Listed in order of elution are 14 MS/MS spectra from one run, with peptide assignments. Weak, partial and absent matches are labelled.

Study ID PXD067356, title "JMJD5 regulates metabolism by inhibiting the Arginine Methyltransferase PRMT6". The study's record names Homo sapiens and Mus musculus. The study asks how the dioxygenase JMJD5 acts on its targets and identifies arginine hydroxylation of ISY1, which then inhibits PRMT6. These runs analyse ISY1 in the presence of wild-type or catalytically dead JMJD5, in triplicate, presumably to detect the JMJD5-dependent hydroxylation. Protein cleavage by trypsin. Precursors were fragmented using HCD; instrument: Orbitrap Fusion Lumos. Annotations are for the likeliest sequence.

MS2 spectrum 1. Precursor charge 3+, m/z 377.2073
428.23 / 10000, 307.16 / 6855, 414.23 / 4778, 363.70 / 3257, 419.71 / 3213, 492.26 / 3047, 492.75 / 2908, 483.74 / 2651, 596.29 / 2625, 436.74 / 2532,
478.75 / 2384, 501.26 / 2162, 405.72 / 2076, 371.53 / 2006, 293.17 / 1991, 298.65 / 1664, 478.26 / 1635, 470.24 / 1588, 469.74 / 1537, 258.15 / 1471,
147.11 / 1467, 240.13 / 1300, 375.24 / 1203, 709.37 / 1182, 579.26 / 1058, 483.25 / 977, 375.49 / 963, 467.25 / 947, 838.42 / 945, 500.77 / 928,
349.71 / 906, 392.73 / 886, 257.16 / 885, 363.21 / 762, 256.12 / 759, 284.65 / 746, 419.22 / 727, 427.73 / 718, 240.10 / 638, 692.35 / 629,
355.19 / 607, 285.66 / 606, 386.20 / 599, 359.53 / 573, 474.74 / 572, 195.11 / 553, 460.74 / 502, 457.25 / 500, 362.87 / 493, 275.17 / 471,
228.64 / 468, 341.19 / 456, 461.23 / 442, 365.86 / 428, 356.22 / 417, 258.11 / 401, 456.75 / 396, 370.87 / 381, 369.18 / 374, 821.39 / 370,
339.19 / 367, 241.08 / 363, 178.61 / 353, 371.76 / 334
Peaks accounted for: 147.11: y1; 275.17: y2; 356.22: b2; 178.61: b2++; 307.16: b4++; 363.70: b5++; 428.23: b6++; 492.26: b7++; 257.16: y2-H2O; 258.15: y2-NH3; 386.20: y3-H2O; 456.75: y7-H2O++; 339.19: b2-NH3; 467.25: b3-NH3; 596.29: b4-NH3; 298.65: b4-NH3++; 709.37: b5-NH3; 355.19: b5-NH3++; 838.42: b6-NH3; 419.22: b6-H2O++; 419.71: b6-NH3++; 483.25: b7-H2O++; 483.74: b7-NH3++; 371.53: precursor-NH3+++; 240.10: internal QE-H2O; 258.11: internal QE
Top candidate: (carb)-RRQEIEQK, 0.85

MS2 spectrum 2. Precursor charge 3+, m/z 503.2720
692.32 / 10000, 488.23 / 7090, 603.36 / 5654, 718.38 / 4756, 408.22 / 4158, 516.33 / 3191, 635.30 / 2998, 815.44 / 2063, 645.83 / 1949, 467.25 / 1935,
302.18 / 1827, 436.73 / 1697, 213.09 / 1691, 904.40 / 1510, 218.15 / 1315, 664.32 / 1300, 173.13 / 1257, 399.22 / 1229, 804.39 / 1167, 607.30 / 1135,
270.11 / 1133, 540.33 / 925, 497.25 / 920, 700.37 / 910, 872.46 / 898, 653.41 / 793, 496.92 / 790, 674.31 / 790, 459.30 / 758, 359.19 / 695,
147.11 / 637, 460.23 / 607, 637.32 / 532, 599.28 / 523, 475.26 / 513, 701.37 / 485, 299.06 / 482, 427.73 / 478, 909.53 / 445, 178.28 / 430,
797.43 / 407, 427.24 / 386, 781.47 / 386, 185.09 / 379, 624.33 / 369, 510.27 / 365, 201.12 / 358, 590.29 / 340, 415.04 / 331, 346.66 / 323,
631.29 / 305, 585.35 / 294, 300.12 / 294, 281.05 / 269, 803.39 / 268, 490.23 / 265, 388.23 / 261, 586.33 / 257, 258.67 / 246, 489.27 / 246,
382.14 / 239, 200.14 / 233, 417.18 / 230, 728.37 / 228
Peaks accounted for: -
Top candidate: unknown

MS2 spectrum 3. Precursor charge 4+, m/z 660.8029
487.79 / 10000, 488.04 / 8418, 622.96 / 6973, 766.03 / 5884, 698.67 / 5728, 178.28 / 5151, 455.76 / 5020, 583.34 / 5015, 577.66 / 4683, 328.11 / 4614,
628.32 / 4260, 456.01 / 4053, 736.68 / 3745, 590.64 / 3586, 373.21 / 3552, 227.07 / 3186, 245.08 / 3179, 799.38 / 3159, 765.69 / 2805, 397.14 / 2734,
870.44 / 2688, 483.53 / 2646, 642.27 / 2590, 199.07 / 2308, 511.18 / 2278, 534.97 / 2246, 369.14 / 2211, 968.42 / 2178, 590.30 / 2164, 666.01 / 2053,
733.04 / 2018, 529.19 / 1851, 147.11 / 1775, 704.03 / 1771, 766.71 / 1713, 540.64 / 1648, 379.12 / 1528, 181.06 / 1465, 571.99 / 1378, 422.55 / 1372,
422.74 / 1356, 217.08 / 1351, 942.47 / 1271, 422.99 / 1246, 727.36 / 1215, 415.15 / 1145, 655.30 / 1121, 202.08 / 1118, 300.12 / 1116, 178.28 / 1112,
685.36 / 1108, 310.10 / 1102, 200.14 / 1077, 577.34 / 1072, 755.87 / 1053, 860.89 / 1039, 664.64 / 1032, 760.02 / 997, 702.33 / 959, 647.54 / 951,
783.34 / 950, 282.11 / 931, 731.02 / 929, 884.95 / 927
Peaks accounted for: 147.11: y1; 373.21: y3; 783.34: y6; 968.42: y8; 622.96: y16+++; 698.67: y18+++; 736.68: y19+++; 765.69: y20+++; 799.38: y21+++; 245.08: b2; 685.36: y6-H3PO4; 870.44: y8-H3PO4; 884.95: y16-H3PO4++; 227.07: b2-H2O; 328.11: b3-H2O; 415.15: b4-H2O; 529.19: b5-H2O; 642.27: b6-H2O; 217.08: a2; 766.03: y20+++ 13C
Top candidate: EDTSNINPRQTETSVNASRS(ph)PEK, 0.65; EDTSNINPRQTETSVNAS(ph)RSPEK, 0.15

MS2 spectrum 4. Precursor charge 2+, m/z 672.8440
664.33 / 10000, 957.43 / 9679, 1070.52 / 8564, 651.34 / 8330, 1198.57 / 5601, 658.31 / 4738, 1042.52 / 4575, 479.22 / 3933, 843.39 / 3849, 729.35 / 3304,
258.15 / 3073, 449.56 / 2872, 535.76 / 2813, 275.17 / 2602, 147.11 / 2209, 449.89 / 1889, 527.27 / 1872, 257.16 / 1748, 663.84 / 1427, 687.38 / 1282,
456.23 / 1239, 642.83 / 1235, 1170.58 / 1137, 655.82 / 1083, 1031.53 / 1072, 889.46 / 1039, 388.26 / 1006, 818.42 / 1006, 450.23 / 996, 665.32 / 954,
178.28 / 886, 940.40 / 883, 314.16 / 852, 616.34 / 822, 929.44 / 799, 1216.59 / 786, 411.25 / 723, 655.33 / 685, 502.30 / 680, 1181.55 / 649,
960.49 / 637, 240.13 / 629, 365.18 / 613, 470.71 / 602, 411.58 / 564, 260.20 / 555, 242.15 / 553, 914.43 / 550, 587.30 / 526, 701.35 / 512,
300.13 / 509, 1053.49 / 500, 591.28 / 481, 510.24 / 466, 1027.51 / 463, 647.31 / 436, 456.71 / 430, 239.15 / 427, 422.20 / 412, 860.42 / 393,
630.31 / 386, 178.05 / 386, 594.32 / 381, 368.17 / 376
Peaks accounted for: 147.11: y1; 275.17: y2; 388.26: y3; 502.30: y4; 616.34: y5; 687.38: y6; 818.42: y7; 889.46: y8; 960.49: y9; 1031.53: y10; 594.32: y11++; 314.16: b2; 456.23: b4; 527.27: b5; 658.31: b6; 729.35: b7; 365.18: b7++; 843.39: b8; 422.20: b8++; 957.43: b9; 479.22: b9++; 1070.52: b10; 535.76: b10++; 1198.57: b11; 257.16: y2-H2O; 258.15: y2-NH3; 368.17: b3-NH3; 510.24: b5-NH3; 940.40: b9-NH3; 470.71: b9-NH3++; 1053.49: b10-NH3; 1181.55: b11-NH3; 591.28: b11-NH3++; 630.31: a6; 701.35: a7; 929.44: a9; 1042.52: a10; 1170.58: a11; 663.84: precursor-H2O++; 664.33: precursor-NH3++; 242.15: internal LQ; 300.13: internal ANN
Top candidate: (carb)-NRAAAMANNLQK, 0.70

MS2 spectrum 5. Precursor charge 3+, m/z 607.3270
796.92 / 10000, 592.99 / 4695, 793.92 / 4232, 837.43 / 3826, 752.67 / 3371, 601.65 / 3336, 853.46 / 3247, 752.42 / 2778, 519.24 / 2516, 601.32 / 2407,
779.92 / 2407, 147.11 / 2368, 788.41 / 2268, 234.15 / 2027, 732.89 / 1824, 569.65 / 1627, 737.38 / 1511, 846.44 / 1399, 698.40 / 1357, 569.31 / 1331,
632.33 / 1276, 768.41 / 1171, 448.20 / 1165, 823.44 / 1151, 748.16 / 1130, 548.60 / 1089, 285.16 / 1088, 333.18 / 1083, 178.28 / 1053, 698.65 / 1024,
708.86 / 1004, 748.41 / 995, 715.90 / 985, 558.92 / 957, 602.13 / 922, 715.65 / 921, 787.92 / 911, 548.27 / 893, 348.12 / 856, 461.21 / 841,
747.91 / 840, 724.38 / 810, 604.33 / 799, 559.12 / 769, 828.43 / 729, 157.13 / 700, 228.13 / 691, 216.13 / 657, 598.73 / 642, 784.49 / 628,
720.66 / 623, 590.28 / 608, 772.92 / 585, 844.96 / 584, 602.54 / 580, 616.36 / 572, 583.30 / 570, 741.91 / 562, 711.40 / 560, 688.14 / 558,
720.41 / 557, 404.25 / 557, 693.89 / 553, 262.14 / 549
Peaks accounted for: 147.11: y1; 234.15: y2; 404.25: y4; 768.41: y15++; 796.92: y16++; 853.46: y17++; 569.31: y17+++; 228.13: b2; 285.16: b3; 708.86: b14++; 737.38: b15++; 793.92: b16++; 837.43: b17++; 216.13: y2-H2O; 632.33: y12-NH3++; 724.38: y14-NH3++; 787.92: y16-H2O++; 788.41: y16-NH3++; 844.96: y17-NH3++; 828.43: b17-H2O++; 601.32: precursor-H2O+++; 601.65: precursor-NH3+++; 569.65: y17+++ 13C
Top candidate: (carb)-AIGALASSRRSSSEGLSK, 0.35

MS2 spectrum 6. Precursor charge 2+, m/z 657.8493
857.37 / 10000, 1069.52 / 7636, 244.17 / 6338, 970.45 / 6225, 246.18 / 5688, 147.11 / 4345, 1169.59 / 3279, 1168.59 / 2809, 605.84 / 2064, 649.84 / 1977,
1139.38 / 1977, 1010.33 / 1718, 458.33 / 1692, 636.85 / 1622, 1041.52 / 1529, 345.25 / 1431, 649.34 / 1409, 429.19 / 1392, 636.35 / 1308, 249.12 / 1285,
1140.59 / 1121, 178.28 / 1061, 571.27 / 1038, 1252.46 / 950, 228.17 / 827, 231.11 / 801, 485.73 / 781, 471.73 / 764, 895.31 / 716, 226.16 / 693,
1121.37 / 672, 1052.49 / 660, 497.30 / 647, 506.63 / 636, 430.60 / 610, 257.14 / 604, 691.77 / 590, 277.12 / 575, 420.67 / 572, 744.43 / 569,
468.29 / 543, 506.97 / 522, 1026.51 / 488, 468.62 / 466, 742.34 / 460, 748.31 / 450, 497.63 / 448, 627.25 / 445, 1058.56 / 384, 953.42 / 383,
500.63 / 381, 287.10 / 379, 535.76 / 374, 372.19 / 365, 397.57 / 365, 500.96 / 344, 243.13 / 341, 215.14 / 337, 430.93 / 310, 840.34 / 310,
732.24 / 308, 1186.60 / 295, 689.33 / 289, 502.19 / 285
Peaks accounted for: 147.11: y1; 246.18: y2; 345.25: y3; 458.33: y4; 744.43: y7; 1058.56: y9; 257.14: b2; 571.27: b4; 742.34: b6; 857.37: b7; 429.19: b7++; 970.45: b8; 485.73: b8++; 1069.52: b9; 1168.59: b10; 228.17: y2-H2O; 840.34: b7-NH3; 420.67: b7-NH3++; 953.42: b8-NH3; 1052.49: b9-NH3; 1041.52: a9; 1140.59: a10; 649.34: precursor-NH3++; 287.10: internal GND; 649.84: precursor-NH3++ 13C; 1169.59: b10 13C
Top candidate: (carb)-GRWQGNDIVVK, 0.70

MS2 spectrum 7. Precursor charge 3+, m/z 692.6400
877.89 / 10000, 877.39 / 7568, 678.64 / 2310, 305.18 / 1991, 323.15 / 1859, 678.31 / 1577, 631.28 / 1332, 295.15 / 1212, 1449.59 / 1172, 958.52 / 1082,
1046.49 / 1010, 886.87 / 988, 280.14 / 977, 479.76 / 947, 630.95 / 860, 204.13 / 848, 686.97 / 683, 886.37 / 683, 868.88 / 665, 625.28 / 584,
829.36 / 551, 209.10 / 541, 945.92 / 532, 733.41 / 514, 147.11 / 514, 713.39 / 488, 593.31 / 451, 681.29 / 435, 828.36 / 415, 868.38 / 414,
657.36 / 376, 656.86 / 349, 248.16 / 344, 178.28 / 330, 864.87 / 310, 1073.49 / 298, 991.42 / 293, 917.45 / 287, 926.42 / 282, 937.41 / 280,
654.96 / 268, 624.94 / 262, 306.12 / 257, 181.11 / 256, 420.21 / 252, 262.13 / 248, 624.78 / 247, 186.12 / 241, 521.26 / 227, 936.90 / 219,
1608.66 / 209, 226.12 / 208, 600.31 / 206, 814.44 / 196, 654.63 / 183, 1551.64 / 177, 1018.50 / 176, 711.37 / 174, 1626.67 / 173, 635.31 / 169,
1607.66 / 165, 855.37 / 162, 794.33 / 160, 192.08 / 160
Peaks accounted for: 147.11: y1; 204.13: y2; 305.18: y3; 420.21: y4; 521.26: y5; 681.29: y6; 828.36: y7; 991.42: y8; 877.39: y14++; 945.92: y15++; 630.95: y15+++; 654.63: y16+++; 323.15: b3; 624.78: b10++; 886.37: b14++; 186.12: y2-H2O; 868.38: y14-H2O++; 868.88: y14-NH3++; 937.41: y15-NH3++; 295.15: a3; 686.97: precursor-NH3+++; 631.28: y15+++ 13C; 654.96: y16+++ 13C; 877.89: y14++ 13C; 886.87: b14++ 13C
Top candidate: (carb)-AAHPNMRTYYFC(cam)TDTGK, 0.85

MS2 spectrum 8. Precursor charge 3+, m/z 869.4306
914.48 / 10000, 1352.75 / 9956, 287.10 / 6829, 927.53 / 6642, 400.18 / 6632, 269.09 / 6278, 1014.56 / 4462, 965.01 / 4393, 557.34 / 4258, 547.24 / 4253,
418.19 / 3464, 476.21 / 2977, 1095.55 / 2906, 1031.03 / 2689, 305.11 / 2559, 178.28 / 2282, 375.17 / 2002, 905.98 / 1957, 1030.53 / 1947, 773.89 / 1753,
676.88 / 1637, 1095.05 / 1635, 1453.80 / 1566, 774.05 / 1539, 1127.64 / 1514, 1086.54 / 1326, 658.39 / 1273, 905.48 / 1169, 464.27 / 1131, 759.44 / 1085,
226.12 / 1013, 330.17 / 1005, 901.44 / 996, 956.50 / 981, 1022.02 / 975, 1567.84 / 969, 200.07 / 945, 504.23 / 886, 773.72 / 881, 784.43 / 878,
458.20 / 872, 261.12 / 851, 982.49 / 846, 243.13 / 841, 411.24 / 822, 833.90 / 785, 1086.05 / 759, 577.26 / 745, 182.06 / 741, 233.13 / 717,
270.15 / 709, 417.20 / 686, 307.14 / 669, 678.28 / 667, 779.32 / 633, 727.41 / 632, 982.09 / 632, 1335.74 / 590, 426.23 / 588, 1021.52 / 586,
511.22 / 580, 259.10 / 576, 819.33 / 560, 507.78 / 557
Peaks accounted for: 557.34: y5; 658.39: y6; 759.44: y7; 927.53: y9; 464.27: y9++; 1014.56: y10; 507.78: y10++; 1127.64: y11; 1352.75: y13; 676.88: y13++; 1453.80: y14; 727.41: y14++; 1567.84: y15; 784.43: y15++; 914.48: y17++; 965.01: y18++; 1030.53: y19++; 1095.05: y20++; 305.11: b3; 418.19: b4; 547.24: b5; 678.28: b6; 779.32: b7; 1335.74: y13-NH3; 905.48: y17-H2O++; 905.98: y17-NH3++; 956.50: y18-NH3++; 1021.52: y19-H2O++; 1022.02: y19-NH3++; 1086.05: y20-H2O++; 1086.54: y20-NH3++; 200.07: b2-H2O; 287.10: b3-H2O; 400.18: b4-H2O; 226.12: internal PQ; 233.13: internal PY-CO; 243.13: internal LE; 261.12: internal PY; 270.15: internal PAT; 330.17: internal SLE; 375.17: internal PYN; 411.24: internal PANK; 417.20: internal SSLE; 426.23: internal PQLS; 476.21: internal TPYN; 1031.03: y19++ 13C; 1095.55: y20++ 13C
Top candidate: (carb)-SSSLEMTPYNTPQLSPATTPANKK, 0.90

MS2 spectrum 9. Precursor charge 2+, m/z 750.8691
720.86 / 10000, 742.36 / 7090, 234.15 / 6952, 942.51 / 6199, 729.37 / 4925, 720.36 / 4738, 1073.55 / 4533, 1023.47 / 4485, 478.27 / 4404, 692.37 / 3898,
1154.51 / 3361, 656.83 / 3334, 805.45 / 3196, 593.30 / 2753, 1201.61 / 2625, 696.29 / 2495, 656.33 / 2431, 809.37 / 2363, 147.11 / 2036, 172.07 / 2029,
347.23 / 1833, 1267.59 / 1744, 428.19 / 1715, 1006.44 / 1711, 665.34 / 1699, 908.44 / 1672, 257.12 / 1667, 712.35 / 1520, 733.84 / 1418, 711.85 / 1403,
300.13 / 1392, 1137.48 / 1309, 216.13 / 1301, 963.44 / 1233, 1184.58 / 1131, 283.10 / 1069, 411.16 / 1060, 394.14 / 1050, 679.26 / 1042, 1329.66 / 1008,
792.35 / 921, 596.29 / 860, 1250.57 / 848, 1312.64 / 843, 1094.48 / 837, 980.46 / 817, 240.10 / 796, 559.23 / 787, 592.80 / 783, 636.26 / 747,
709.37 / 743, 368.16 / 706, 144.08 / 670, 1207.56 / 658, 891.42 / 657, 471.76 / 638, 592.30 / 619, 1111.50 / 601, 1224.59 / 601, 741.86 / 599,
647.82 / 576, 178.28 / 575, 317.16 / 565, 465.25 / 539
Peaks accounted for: 147.11: y1; 234.15: y2; 347.23: y3; 478.27: y4; 593.30: y5; 692.37: y6; 805.45: y7; 942.51: y8; 471.76: y8++; 1073.55: y9; 1201.61: y10; 1329.66: y11; 665.34: y11++; 172.07: b1; 300.13: b2; 428.19: b3; 559.23: b4; 696.29: b5; 809.37: b6; 908.44: b7; 1023.47: b8; 1154.51: b9; 1267.59: b10; 216.13: y2-H2O; 1184.58: y10-NH3; 592.30: y10-H2O++; 592.80: y10-NH3++; 1312.64: y11-NH3; 656.33: y11-H2O++; 656.83: y11-NH3++; 283.10: b2-NH3; 411.16: b3-NH3; 679.26: b5-NH3; 792.35: b6-NH3; 891.42: b7-NH3; 1006.44: b8-NH3; 1137.48: b9-NH3; 1250.57: b10-NH3; 144.08: a1; 741.86: precursor-H2O++; 742.36: precursor-NH3++; 257.12: internal QQ; 465.25: internal HIVD
Top candidate: (carb)-QQQMHIVDMLSK, 0.60

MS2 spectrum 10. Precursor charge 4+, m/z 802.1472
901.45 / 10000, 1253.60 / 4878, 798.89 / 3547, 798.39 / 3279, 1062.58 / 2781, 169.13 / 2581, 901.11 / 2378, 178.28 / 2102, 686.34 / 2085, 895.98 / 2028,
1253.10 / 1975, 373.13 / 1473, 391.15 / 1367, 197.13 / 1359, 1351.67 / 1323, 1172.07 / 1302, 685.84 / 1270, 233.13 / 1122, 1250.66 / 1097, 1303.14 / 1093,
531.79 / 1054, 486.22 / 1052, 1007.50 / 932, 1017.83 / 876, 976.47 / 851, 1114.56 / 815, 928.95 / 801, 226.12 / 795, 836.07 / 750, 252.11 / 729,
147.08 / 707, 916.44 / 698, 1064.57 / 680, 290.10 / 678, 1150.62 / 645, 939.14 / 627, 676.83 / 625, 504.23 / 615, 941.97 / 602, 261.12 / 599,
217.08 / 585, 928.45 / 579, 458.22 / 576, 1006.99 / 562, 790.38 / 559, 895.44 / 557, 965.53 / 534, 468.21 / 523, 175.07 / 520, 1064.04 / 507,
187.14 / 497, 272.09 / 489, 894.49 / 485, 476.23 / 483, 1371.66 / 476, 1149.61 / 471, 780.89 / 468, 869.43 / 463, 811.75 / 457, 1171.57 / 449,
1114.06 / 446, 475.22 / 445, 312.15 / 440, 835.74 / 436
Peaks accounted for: 1006.99: y16++; 1114.06: y18++; 1171.57: y19++; 1253.10: y20++; 835.74: y20+++; 901.11: y22+++; 175.07: b2; 290.10: b3; 391.15: b4; 504.23: b5; 272.09: b3-H2O; 373.13: b4-H2O; 486.22: b5-H2O; 147.08: a2; 476.23: a5; 836.07: y20+++ 13C; 901.45: y22+++ 13C; 1007.50: y16++ 13C; 1114.56: y18++ 13C; 1172.07: y19++ 13C; 1253.60: y20++ 13C
Top candidate: SSDTLPVYDTLMFC(cam)ASRNTDRIHIYTK picked at isotope +1, 0.80; SSDTLPVYDTLMFC(cam)ASRN(deam)TDRIHIYTK, 0.10

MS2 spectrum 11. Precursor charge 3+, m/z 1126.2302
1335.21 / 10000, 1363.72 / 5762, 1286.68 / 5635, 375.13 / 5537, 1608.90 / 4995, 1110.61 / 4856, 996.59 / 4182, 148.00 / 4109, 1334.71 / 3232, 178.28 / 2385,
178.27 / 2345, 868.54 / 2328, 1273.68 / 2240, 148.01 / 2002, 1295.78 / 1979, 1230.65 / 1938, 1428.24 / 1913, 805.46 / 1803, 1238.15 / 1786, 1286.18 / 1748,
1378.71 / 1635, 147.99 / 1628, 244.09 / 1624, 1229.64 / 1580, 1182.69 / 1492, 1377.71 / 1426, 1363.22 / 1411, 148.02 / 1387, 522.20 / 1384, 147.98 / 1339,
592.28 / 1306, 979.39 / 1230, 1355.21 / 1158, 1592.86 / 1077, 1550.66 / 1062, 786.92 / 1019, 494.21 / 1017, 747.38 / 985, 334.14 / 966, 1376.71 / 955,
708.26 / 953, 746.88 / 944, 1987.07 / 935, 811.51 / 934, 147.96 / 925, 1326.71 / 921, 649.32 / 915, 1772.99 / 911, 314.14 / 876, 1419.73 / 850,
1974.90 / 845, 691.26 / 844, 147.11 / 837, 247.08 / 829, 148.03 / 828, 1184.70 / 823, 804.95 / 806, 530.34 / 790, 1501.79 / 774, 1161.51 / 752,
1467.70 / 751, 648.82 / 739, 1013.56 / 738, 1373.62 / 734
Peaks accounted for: 147.11: y1; 530.34: y4; 811.51: y7; 868.54: y8; 996.59: y10; 1182.69: y12; 1295.78: y13; 1608.90: y16; 804.95: y16++; 1987.07: y19; 1286.18: y24++; 1334.71: y25++; 1363.22: y26++; 247.08: b2; 375.13: b3; 522.20: b4; 708.26: b6; 494.21: a4; 314.14: internal PTD; 334.14: internal FEG; 805.46: y16++ 13C; 1286.68: y24++ 13C; 1335.21: y25++ 13C; 1363.72: y26++ 13C
Top candidate: MDQFEGPPPNYINTYPTDLSVGAGPAILRNK picked at isotope +1, 0.70; MDQFEGPPPN(deam)YINTYPTDLSVGAGPAILRNK, 0.20; MDQFEGPPPNYIN(deam)TYPTDLSVGAGPAILRNK, 0.05

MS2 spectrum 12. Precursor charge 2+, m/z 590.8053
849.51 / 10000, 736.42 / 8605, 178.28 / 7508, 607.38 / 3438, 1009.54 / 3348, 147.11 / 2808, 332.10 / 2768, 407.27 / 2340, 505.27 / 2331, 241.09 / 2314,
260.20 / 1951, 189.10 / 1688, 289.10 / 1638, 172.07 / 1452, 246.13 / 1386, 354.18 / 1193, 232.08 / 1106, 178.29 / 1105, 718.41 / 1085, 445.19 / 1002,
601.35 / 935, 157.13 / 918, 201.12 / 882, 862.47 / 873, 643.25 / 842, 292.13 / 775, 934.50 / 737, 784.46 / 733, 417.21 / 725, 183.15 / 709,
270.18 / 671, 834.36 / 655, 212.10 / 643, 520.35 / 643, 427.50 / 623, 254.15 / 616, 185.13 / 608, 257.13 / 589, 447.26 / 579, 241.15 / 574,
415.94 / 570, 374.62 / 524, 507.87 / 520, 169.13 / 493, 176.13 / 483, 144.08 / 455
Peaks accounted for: 147.11: y1; 260.20: y2; 407.27: y3; 520.35: y4; 607.38: y5; 736.42: y6; 849.51: y7; 1009.54: y8; 505.27: y8++; 172.07: b2; 332.10: b3; 445.19: b4; 718.41: y6-H2O; 643.25: b6-H2O; 144.08: a2; 201.12: internal SL; 232.08: internal AC(cam)
Top candidate: (carb)-GAC(cam)LESLFLK, 0.85

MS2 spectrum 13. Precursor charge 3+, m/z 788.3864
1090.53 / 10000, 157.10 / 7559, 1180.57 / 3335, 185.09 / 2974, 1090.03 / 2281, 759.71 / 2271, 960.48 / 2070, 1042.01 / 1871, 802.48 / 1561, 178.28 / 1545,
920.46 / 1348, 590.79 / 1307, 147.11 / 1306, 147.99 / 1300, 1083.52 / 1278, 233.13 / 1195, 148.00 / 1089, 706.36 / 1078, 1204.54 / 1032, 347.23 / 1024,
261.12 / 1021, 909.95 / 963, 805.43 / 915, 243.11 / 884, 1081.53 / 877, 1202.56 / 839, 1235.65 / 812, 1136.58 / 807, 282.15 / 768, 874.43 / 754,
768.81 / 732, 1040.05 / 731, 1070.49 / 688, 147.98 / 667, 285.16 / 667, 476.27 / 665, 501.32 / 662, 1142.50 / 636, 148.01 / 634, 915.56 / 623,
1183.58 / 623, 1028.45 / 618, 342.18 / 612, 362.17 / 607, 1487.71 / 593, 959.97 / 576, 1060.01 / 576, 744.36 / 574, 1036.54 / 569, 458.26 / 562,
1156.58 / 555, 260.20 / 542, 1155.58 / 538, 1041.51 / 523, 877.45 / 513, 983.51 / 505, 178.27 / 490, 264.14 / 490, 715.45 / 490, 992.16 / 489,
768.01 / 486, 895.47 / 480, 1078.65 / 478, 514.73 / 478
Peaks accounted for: -
Top candidate: unknown

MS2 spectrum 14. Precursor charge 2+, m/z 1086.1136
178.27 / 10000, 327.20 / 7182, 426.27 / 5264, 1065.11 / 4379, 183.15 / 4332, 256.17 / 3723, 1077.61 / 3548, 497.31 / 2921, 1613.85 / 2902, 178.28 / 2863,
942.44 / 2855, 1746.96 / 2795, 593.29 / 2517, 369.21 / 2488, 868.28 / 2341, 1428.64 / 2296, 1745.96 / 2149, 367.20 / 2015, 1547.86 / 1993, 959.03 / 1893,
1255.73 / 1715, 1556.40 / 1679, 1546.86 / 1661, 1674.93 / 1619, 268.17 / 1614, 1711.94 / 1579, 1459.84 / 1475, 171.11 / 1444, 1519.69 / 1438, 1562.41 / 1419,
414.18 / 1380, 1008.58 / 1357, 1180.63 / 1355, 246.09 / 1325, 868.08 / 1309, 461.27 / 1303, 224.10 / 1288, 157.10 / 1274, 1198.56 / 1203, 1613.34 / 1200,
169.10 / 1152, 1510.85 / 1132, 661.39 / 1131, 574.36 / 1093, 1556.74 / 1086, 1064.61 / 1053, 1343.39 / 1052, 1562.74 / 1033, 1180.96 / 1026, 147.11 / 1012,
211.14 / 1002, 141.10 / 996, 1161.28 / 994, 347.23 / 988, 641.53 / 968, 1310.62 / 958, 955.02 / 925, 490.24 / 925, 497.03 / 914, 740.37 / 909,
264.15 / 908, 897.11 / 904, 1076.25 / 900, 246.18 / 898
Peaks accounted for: 147.11: y1; 246.18: y2; 347.23: y3; 461.27: y4; 574.36: y5; 661.39: y6; 1255.73: y11; 1459.84: y13; 1546.86: y14; 1674.93: y15; 1745.96: y16; 157.10: b1; 256.17: b2; 327.20: b3; 426.27: b4; 497.31: b5; 1510.85: b14; 955.02: b18-NH3++; 1077.61: precursor-NH3++; 1547.86: y14 13C; 1746.96: y16 13C
Top candidate: (carb)-LVAVAQSGFPLRVESINTVK, 0.90